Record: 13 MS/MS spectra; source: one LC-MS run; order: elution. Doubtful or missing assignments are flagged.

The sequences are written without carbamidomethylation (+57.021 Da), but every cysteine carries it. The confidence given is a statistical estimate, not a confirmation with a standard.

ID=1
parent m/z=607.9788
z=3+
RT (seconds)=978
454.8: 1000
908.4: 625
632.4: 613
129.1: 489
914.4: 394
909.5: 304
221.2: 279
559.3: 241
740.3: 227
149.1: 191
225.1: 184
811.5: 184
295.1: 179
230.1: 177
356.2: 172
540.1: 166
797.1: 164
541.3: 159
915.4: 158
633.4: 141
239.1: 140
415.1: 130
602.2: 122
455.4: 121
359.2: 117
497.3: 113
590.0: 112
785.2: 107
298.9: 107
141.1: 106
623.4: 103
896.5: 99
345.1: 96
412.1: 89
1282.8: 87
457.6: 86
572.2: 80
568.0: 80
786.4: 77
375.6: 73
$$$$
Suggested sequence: TKEEAPEEPAAEKPAPK, probability 99%
Mods: none
Observed mass: 1820.915 Da
Matched peaks: 412.1 (y4+); 740.3 (y7+); 811.5 (y8+); 908.4 (y9+); 454.8 (y9++); 632.4 (y12++); 797.1 (y15++); 230.1 (b2+); 359.2 (b3+); 559.3 (b5+); 914.4 (b8+); 457.6 (b8++); 129.1 (y1-H2O+); 623.4 (y12-H2O++); 602.2 (p-H2O+++); 909.5 (y9+ isotope); 915.4 (b8+ isotope)

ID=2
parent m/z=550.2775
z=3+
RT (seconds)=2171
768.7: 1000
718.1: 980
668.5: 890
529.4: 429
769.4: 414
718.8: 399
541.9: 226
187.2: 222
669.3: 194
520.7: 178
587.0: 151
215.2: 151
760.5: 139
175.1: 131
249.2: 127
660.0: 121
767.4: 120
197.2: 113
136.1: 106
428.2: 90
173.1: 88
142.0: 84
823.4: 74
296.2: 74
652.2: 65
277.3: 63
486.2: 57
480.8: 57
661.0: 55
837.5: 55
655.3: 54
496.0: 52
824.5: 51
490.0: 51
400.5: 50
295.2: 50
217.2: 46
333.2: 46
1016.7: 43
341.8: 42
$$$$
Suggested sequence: ITVYDQEHFQGRR, probability 99%
Mods: none
Observed mass: 1647.811 Da
Matched peaks: 175.1 (y1+); 529.4 (y8++); 587.0 (y9++); 668.5 (y10++); 718.1 (y11++); 768.7 (y12++); 215.2 (b2+); 660.0 (b11++); 197.2 (b2-H2O+); 296.2 (b3-H2O+); 187.2 (a2+); 520.7 (y8-NH3++ or y8-H2O++); 136.1 (Y immonium)

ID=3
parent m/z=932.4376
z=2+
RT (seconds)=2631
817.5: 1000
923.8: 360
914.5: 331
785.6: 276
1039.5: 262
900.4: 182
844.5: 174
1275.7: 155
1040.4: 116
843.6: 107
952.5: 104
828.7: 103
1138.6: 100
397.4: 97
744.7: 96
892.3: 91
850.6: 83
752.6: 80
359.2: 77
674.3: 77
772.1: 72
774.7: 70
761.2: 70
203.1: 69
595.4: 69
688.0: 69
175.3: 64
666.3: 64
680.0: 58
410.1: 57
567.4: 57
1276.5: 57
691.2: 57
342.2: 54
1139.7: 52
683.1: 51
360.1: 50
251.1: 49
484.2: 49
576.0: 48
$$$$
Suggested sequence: TEPNM(ox)HVSSFAYSHIK, probability 90%
Mods: oxidation on M5
Observed mass: 1862.861 Da
Matched peaks: 397.4 (y3+); 484.2 (y4+); 952.5 (y8+); 1039.5 (y9+); 1138.6 (y10+); 1275.7 (y11+); 817.5 (y14++); 850.6 (b15-H2O++); 203.1 (a2+); 923.8 (p-H2O++); 1040.4 (y9+ isotope); 1139.7 (y10+ isotope); 1276.5 (y11+ isotope)

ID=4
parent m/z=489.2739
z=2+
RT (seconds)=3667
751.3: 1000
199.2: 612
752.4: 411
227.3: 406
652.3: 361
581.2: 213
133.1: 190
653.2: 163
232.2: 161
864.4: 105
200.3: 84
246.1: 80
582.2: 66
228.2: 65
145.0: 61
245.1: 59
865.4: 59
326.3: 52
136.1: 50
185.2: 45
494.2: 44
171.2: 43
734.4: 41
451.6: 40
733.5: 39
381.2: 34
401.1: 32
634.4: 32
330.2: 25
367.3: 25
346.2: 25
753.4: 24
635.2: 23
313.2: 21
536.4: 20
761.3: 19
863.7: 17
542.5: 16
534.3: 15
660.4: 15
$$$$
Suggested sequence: IIVASFDGR, probability 99%
Mods: none
Observed mass: 976.533 Da
Matched peaks: 232.2 (y2+); 494.2 (y4+); 581.2 (y5+); 652.3 (y6+); 751.3 (y7+); 864.4 (y8+); 227.3 (b2+); 326.3 (b3+); 330.2 (y3-NH3+); 634.4 (y6-H2O+); 733.5 (y7-H2O+); 734.4 (y7-NH3+); 199.2 (a2+); 582.2 (y5+ isotope); 653.2 (y6+ isotope); 752.4 (y7+ isotope); 865.4 (y8+ isotope)

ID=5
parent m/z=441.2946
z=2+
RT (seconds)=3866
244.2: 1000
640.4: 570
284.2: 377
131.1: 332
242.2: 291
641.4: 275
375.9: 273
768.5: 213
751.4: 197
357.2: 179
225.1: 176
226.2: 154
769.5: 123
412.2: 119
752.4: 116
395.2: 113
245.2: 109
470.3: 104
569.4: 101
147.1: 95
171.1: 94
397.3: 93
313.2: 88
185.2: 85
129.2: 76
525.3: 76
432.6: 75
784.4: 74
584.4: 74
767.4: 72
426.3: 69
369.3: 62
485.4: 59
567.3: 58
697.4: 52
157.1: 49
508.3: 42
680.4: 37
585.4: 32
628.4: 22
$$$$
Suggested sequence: QLGILLPK, probability 95%
Mods: none
Observed mass: 880.575 Da
Matched peaks: 147.1 (y1+); 244.2 (y2+); 357.2 (y3+); 470.3 (y4+); 640.4 (y6+); 242.2 (b2+); 412.2 (b4+); 525.3 (b5+); 129.2 (y1-H2O+); 225.1 (b2-NH3+); 395.2 (b4-NH3+); 508.3 (b5-NH3+); 641.4 (y6+ isotope)

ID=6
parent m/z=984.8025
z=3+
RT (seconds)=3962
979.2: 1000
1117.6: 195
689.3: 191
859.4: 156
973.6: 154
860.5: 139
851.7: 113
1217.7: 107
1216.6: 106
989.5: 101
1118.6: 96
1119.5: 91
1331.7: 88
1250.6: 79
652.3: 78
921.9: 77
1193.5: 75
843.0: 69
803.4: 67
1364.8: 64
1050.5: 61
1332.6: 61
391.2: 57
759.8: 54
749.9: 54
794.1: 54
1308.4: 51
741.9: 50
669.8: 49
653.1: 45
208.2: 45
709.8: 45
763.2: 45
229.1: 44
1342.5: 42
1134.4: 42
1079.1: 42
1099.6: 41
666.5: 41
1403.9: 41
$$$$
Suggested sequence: QPLDNTQGEKPNNNADVEEGINALSER, probability 90%
Mods: none
Observed mass: 2951.386 Da
Matched peaks: 391.2 (y3+); 689.3 (y6+); 859.4 (y8+); 1117.6 (y10+); 1216.6 (y11+); 1331.7 (y12+); 666.5 (y12++); 921.9 (y17++); 1050.5 (y19++); 1193.5 (y22++); 1250.6 (y23++); 1099.6 (y10-H2O+); 749.9 (y14-H2O++); 208.2 (b2-H2O+); 652.3 (b6-NH3+); 709.8 (b13-H2O++); 979.2 (p-H2O+++); 1118.6 (y10+ isotope); 1332.6 (y12+ isotope)

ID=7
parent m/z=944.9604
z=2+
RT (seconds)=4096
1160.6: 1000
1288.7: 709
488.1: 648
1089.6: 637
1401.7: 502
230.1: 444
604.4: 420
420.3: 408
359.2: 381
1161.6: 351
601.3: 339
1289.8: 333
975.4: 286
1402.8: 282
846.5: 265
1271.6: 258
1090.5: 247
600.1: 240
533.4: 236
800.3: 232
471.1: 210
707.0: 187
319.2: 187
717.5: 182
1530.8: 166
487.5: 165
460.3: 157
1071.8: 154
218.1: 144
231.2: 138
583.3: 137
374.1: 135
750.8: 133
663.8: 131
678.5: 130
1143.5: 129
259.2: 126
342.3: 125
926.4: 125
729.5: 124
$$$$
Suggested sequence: NDEELQANEEIALTTAK, probability 99%
Mods: none
Observed mass: 1887.906 Da
Matched peaks: 218.1 (y2+); 319.2 (y3+); 420.3 (y4+); 533.4 (y5+); 604.4 (y6+); 717.5 (y7+); 846.5 (y8+); 975.4 (y9+); 1089.6 (y10+); 1160.6 (y11+); 1288.7 (y12+); 1401.7 (y13+); 1530.8 (y14+); 230.1 (b2+); 359.2 (b3+); 488.1 (b4+); 601.3 (b5+); 729.5 (b6+); 800.3 (b7+); 1143.5 (y11-NH3+); 1271.6 (y12-NH3+); 471.1 (b4-NH3+); 583.3 (b5-H2O+); 1090.5 (y10+ isotope); 1161.6 (y11+ isotope); 1289.8 (y12+ isotope); 1402.8 (y13+ isotope)

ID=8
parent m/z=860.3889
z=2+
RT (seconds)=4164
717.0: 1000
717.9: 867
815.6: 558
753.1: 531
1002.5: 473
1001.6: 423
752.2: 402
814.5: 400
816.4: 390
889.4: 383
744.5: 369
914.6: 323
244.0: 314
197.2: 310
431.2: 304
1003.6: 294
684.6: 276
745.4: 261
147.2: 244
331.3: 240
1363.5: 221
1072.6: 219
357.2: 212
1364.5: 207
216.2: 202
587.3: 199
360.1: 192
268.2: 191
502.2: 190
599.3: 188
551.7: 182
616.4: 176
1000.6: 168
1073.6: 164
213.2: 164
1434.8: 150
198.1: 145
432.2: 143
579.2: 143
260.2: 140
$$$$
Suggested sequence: NEIDDEDPNVVGEFK, probability 90%
Mods: none
Observed mass: 1718.763 Da
Matched peaks: 147.2 (y1+); 579.2 (y5+); 889.4 (y8+); 1363.5 (y12+); 244.0 (b2+); 357.2 (b3+); 587.3 (b5+); 216.2 (a2+); 1364.5 (y12+ isotope)

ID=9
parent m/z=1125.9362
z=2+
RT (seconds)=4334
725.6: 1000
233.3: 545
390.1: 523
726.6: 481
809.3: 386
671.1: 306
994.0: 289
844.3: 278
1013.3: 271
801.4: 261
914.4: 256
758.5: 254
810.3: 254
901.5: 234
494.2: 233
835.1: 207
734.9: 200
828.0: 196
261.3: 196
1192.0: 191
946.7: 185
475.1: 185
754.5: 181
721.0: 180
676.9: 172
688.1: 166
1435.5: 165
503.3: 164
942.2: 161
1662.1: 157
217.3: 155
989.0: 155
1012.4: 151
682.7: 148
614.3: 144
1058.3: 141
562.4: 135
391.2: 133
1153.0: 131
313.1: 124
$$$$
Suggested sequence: M(ox)IEISNECMNVCEMGM(ox)DR, probability 85% or M(ox)IEISNECMNVCEM(ox)GMDR, probability 5%
Same sequence; the site is what is uncertain.
Mods: oxidation on M1 and oxidation on M16
Observed mass: 2249.858 Da
Matched peaks for the first candidate: 494.2 (y4+); 754.5 (y6+); 914.4 (y7+); 1013.3 (y8+); 261.3 (b2+); 390.1 (b3+); 503.3 (b4+); 233.3 (a2+); 475.1 (a4+); 562.4 (a5+); 391.2 (b3+ isotope)

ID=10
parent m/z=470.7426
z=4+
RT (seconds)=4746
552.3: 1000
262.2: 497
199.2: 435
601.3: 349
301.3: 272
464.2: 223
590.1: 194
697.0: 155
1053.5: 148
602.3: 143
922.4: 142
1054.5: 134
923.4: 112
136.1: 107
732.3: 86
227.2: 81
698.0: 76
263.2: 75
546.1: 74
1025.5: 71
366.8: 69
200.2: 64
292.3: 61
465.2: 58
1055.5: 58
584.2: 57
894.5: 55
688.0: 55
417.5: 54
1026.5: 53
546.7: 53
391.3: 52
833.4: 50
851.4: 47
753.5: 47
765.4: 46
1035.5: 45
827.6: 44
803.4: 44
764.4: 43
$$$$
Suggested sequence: LISFRPIYSAMHSDSR, probability 99%
Mods: none
Observed mass: 1878.941 Da
Matched peaks: 262.2 (y2+); 464.2 (y4+); 601.3 (y5+); 301.3 (y5++); 732.3 (y6+); 366.8 (y6++); 803.4 (y7+); 1053.5 (y9+); 552.3 (y14+++); 590.1 (y15+++); 227.2 (b2+); 1035.5 (y9-H2O+); 199.2 (a2+); 136.1 (Y immonium); 465.2 (y4+ isotope); 602.3 (y5+ isotope)

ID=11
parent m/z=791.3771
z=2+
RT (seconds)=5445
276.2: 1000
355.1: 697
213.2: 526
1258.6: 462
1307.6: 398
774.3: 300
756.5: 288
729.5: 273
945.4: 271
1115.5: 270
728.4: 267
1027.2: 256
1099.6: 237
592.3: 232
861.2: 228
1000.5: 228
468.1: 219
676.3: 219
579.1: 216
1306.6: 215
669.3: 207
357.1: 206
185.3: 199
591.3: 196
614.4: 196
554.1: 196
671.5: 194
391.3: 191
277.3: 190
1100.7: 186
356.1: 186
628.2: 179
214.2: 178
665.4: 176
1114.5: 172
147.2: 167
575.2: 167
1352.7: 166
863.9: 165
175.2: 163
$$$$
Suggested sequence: (pyro)-QDQLSDALHSLDTR, probability 99%
Mods: cyclisation to pyroglutamate on the N-terminus
Observed mass: 1580.740 Da
Matched peaks: 175.2 (y1+); 276.2 (y2+); 391.3 (y3+); 591.3 (y5+); 728.4 (y6+); 1114.5 (y10+); 614.4 (y11++); 355.1 (b3+); 468.1 (b4+); 1306.6 (b12+); 669.3 (y12-H2O++); 356.1 (b3+ isotope)

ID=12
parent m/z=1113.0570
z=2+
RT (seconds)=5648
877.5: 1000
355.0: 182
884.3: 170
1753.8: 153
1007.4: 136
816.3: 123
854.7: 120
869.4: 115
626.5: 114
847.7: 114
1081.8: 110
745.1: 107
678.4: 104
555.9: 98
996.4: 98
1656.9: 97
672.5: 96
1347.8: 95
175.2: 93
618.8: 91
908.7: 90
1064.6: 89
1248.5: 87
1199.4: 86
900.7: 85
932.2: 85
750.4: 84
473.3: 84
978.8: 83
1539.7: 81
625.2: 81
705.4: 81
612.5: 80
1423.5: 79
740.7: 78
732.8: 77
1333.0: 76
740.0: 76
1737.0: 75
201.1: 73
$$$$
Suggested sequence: EQDVPPLVVAQAASDSINSER, probability 90%
Mods: none
Observed mass: 2224.099 Da
Matched peaks: 175.2 (y1+); 705.4 (y6+); 978.8 (y9+); 1248.5 (y12+); 625.2 (y12++); 1347.8 (y13+); 1656.9 (y16+); 1753.8 (y17+); 877.5 (y17++); 1737.0 (y17-NH3+); 355.0 (b3-H2O+)

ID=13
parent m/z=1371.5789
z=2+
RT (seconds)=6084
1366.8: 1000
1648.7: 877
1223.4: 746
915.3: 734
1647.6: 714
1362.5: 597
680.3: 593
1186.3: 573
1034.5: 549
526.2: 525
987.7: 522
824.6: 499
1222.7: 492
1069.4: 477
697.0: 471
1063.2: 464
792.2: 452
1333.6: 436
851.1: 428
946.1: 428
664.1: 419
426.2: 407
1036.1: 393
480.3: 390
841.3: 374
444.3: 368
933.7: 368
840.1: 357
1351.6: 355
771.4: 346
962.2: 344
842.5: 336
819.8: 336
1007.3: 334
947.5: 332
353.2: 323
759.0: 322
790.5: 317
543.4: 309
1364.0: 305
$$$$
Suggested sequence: QWEVCNDYPSLQGMGWCNNEVR, probability 60% or other, probability 40%
Observed mass: 2741.143 Da
Matched peaks: 1034.5 (y8+); 1222.7 (y10+); 1647.6 (y14+); 824.6 (y14++); 444.3 (b3+); 543.4 (b4+); 426.2 (b3-H2O+); 915.3 (b7-NH3+); 1362.5 (p-H2O++); 1648.7 (y14+ isotope)

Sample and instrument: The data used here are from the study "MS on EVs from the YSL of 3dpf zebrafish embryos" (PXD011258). Origin (species): Danio rerio. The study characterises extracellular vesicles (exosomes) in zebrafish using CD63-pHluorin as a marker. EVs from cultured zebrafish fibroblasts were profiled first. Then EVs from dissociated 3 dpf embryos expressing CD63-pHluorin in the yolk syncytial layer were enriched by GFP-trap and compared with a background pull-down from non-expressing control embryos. Experimental condition: material: extracellular vesicles. The peptides come from proteins digested with trypsin. Acquisition: HCD on LTQ Orbitrap. Fragment masses are of low resolution, good to about 0.5 m/z.